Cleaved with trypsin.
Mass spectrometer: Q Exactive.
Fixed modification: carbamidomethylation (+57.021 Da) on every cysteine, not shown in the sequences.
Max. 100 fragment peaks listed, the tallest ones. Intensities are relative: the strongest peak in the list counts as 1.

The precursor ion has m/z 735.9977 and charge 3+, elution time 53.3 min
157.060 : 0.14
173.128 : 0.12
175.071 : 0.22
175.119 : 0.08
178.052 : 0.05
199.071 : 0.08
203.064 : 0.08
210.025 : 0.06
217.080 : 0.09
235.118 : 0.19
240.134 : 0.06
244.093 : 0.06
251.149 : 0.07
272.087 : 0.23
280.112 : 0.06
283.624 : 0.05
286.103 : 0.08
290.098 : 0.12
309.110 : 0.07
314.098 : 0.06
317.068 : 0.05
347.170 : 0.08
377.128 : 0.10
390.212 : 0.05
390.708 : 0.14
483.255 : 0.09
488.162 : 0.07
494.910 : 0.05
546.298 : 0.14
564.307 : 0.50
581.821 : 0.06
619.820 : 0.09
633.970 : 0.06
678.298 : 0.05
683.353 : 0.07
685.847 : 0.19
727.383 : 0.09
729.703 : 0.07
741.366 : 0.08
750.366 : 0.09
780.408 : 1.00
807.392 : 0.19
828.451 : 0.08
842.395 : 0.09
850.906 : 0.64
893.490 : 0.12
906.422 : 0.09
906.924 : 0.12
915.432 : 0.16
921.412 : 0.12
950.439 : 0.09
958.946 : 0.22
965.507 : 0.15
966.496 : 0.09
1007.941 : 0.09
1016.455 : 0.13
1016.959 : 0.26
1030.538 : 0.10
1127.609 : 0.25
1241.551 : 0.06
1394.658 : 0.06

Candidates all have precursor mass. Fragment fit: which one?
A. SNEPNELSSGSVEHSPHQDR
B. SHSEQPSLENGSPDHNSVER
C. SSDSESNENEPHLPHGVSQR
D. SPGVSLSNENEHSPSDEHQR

C, that is, SSDSESNENEPHLPHGVSQR. b and y ion matches: 2 for A, 3 for B, 19 for C and 2 for D.

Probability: 0.99
Identified fragments:
- 157.060: b2-18
- 175.071: b2
- 175.119: y1
- 199.071: internal SE-18
- 203.064: internal SD
- 217.080: internal SE
- 235.118: internal PH
- 244.093: internal NE
- 251.149: internal HL
- 272.087: b3-18
- 290.098: b3
- 377.128: b4
- 390.212: y3
- 390.708: y7^2
- 488.162: b5-18
- 546.298: y5
- 564.307: y10^2
- 619.820: y11-18^2
- 683.353: y6
- 685.847: y12^2
- 741.366: y13-18^2
- 750.366: y13^2
- 780.408: y7
- 807.392: y14^2
- 842.395: y15-17^2
- 850.906: y15^2
- 893.490: y8
- 906.422: y16-18^2
- 906.924: y16-17^2
- 915.432: y16^2
- 950.439: y17-17^2
- 958.946: y17^2
- 1030.538: y9
- 1127.609: y10